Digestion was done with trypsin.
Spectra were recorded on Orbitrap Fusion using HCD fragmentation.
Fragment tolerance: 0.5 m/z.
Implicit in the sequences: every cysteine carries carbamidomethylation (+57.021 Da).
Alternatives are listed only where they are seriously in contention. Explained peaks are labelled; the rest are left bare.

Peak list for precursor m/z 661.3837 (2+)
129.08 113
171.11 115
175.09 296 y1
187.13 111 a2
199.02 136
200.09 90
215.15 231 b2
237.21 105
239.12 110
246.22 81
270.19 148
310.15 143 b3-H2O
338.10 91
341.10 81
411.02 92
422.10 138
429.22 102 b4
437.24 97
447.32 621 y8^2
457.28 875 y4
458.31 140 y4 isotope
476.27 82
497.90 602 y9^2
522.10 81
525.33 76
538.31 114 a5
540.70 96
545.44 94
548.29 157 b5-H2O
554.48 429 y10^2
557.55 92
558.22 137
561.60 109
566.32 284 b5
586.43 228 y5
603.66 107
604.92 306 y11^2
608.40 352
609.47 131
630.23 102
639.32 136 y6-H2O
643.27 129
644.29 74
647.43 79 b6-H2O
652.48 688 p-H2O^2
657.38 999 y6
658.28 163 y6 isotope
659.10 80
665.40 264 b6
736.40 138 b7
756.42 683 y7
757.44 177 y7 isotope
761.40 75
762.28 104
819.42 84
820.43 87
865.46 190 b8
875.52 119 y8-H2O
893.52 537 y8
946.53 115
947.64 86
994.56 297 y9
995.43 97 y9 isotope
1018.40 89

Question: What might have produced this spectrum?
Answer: LTITHVAEPGKR (confidence 99%)

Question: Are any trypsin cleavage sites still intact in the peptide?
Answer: 1, C-terminal to K11.

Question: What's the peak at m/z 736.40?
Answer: You are looking at b7 at m/z 736.40, which corresponds to the first 7 residues (LTITHVA), charge 1+.

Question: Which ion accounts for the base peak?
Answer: m/z: 657.38 | Ion: y6 | Description: the last 6 residues (AEPGKR), charge 1+

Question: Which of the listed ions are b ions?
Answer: b2, b4, b5, b6, b7 and b8.